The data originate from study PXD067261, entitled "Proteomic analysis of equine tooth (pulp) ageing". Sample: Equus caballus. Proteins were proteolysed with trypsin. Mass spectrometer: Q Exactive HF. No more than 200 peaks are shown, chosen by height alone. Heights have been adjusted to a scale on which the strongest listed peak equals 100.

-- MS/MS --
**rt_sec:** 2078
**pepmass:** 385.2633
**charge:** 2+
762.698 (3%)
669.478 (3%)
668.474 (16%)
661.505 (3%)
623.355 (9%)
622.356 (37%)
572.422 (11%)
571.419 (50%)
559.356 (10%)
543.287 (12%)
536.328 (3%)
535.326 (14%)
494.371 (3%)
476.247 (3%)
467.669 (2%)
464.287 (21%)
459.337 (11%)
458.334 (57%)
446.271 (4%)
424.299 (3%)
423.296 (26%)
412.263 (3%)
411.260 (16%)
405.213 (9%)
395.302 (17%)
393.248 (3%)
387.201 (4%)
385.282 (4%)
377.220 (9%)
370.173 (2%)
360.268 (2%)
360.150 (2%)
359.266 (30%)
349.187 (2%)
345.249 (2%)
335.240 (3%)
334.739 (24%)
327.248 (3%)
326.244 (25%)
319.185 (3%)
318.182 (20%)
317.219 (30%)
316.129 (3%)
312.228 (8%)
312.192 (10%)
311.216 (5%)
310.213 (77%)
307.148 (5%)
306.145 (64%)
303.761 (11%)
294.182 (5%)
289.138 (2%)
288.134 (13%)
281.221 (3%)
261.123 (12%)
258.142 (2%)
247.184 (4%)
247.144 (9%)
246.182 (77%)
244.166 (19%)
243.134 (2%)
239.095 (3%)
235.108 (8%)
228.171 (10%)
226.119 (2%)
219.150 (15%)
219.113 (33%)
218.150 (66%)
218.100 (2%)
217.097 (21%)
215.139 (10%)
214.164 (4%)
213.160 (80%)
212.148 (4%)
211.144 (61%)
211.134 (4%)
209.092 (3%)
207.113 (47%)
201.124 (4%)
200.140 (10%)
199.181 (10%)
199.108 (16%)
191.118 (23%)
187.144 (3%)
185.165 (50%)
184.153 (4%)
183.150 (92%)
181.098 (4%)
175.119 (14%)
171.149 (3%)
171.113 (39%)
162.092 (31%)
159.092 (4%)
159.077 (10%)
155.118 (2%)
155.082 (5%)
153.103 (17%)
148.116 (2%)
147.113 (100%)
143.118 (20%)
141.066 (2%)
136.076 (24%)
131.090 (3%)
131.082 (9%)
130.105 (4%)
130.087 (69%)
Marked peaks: 147.11 (y1 +K) | 246.18 (y2 +V) | 359.27 (y3 +I) | 458.33 (y4 +V) | 571.42 (y5 +I) | 668.47 (y6 +P) | 334.74 (y6²⁺) | 199.11 (b2 +TP) | 312.19 (b3 +I) | 411.26 (b4 +V) | 130.09 (y1-NH3) | 228.17 (y2-H2O) | 181.10 (b2-H2O) | 294.18 (b3-H2O) | 393.25 (b4-H2O) | 171.11 (a2) | 310.21 (int PIV) | 312.23 (int VIV) | 326.24 (int IVI) | 423.30 (int PIVI) | 131.09 (y1-NH3 13C) | 148.12 (y1 13C) | 247.18 (y2 13C) | 311.22 (int PIV 13C) | 327.25 (int IVI 13C) | 335.24 (y6²⁺ 13C) | 360.27 (y3 13C) | 412.26 (b4 13C) | 424.30 (int PIVI 13C) | 459.34 (y4 13C) | 572.42 (y5 13C) | 669.48 (y6 13C)
Candidate: TPIVIVK
Assignment confidence: confident, 98%
Precursor error: +1.5 ppm
Share of listed intensity explained: 40%
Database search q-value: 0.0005